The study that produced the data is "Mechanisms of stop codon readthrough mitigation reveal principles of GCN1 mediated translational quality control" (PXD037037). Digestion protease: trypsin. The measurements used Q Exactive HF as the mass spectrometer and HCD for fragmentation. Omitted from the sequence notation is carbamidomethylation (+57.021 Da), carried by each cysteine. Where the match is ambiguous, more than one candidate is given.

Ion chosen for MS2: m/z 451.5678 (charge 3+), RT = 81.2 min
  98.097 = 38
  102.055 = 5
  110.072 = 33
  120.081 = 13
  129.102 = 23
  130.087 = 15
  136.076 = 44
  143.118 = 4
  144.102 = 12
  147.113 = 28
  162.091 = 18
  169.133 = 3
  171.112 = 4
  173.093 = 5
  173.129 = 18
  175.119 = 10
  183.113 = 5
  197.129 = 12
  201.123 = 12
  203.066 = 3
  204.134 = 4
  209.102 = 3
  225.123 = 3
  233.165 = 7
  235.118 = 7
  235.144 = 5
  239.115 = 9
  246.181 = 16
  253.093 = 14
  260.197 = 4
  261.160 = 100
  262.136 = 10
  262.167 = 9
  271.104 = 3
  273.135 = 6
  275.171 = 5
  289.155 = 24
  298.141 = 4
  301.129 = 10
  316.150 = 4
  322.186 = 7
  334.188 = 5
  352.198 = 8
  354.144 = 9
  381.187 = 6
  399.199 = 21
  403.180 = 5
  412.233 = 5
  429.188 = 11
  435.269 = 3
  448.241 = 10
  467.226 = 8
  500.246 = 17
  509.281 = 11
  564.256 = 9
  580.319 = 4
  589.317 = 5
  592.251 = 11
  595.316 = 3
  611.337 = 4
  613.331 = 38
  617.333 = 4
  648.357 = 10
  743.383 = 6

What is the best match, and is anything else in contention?
HYAGYLSISDVK (high, 99%)

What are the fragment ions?
| m/z | ion |
|---|---|
| 110.07 | immonium H |
| 129.10 | y1-H2O |
| 130.09 | y1-NH3 |
| 136.08 | immonium Y |
| 147.11 | y1 |
| 246.18 | y2 |
| 273.14 | a2 |
| 298.14 | ISD-H2O internal |
| 301.13 | b2 |
| 316.15 | ISD internal |
| 403.18 | SISD internal |
| 429.19 | b4 |
| 448.24 | y4 |
| 564.26 | a5 |
| 592.25 | b5 |
| 648.36 | y6 |

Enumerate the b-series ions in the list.
b2, b4 and b5.

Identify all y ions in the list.
y1, y2, y4 and y6.

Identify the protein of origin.
Carboxypeptidase (ctsa-4.2, O76725, Caenorhabditis elegans), residues 36 to 47.

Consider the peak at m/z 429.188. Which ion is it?
What appears at m/z 429.188 is b4, namely the first 4 residues (HYAG), charge 1+.